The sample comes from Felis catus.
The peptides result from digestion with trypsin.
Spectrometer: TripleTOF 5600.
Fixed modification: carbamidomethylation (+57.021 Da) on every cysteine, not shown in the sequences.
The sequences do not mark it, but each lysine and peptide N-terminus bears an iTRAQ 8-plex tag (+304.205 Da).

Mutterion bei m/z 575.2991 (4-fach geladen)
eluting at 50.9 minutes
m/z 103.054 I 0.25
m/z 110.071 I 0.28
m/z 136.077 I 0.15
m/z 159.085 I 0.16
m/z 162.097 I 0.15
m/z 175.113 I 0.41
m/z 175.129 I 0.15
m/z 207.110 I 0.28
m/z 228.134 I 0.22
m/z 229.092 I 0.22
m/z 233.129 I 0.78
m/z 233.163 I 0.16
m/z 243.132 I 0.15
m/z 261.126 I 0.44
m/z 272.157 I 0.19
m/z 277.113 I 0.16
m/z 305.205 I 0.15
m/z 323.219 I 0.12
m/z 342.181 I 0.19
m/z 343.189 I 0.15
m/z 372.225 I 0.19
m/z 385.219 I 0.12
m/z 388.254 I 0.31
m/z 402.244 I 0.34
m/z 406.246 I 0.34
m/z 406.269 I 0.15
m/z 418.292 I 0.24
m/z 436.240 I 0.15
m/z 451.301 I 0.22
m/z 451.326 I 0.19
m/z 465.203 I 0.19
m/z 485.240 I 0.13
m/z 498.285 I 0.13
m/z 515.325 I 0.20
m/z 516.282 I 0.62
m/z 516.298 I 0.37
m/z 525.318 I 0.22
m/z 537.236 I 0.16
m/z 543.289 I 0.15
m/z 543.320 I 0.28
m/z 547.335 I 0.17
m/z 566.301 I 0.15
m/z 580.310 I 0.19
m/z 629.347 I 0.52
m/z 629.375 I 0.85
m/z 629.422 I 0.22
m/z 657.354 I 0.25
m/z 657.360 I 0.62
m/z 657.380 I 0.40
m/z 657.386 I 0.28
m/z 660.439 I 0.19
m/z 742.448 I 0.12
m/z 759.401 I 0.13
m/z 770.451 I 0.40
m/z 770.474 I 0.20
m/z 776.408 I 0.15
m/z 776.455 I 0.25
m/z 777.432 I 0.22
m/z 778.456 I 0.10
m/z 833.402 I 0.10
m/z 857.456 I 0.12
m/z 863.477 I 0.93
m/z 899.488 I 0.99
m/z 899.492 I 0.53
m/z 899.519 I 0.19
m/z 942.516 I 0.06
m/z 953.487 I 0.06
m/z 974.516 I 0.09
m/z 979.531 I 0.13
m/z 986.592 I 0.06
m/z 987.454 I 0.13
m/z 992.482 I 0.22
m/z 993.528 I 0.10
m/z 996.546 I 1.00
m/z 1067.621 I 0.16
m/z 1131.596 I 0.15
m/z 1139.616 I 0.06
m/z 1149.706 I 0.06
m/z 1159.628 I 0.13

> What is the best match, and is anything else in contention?
THNLEPYFESFINNLR
Reliability: 0.99

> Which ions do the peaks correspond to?
996.546 = b6, 899.488 = b5, 863.477 = y7, 629.375 = y5, 516.282 = y4, 657.360 = b3, 770.451 = b4, 402.244 = y3, 110.071 = imm(H), 543.320 = b2, 776.455 = y6, 525.318 = b2-H2O, 515.325 = a2, 580.310 = b7^2+, 342.181 = int INN, 537.236 = int EPYF, 136.077 = imm(Y), 1159.628 = b7, 759.401 = y6-NH3, 979.531 = b6-NH3, 385.219 = y3-NH3, 974.516 = y8-H2O

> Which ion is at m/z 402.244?
The m/z 402.244 peak is y3, meaning the last 3 residues (NLR), charge 1+.

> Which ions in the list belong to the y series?
y3, y4, y5, y6 and y7.

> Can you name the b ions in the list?
b2, b3, b4, b5, b6 and b7.

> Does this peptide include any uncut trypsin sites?
None.